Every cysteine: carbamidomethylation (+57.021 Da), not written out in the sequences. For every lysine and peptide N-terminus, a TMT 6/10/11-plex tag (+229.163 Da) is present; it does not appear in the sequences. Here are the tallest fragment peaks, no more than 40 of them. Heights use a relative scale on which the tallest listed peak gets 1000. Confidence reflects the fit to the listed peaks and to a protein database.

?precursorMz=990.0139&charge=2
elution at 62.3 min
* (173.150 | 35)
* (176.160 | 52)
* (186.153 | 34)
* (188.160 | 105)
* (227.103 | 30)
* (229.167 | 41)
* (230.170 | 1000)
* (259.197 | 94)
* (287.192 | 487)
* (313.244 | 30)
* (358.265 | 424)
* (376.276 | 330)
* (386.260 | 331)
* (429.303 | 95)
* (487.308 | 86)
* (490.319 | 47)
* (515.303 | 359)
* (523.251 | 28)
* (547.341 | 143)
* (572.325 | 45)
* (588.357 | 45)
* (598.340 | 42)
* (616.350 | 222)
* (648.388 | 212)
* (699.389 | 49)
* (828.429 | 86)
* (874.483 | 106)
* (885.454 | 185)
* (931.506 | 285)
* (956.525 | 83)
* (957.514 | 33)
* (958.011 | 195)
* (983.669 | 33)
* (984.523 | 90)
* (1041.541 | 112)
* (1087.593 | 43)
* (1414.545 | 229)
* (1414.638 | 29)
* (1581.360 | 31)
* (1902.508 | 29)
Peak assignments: 227.103 = int(PE); 230.170 = whole tag; 259.197 = a1; 287.192 = b1; 358.265 = a2; 376.276 = y1; 386.260 = b2; 487.308 = a3; 490.319 = y2; 515.303 = b3; 547.341 = y3; 588.357 = a4; 598.340 = b4-H2O; 616.350 = b4; 648.388 = y4; 699.389 = b5-CH4SO; 828.429 = b6-CH4SO; 874.483 = y6; 885.454 = b7-CH4SO; 931.506 = y7; 958.011 = p-CH4SO++; 984.523 = b8-CH4SO; 1041.541 = b9-CH4SO; 1087.593 = y9
First choice: GVETM(ox)EGVGPETGNK 99%
Mods: oxidation on M5; Molecular formula: C77[13C]8H141N19[15N]2O30S; Intensity explained: 84%; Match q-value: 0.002; Stretches of unproven order: M5-E6, G7-V8, P10-E11

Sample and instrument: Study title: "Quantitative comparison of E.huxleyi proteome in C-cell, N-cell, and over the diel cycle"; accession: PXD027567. This one is from Emiliania huxleyi. Enzyme: trypsin. These are HCD spectra acquired on Q Exactive HF.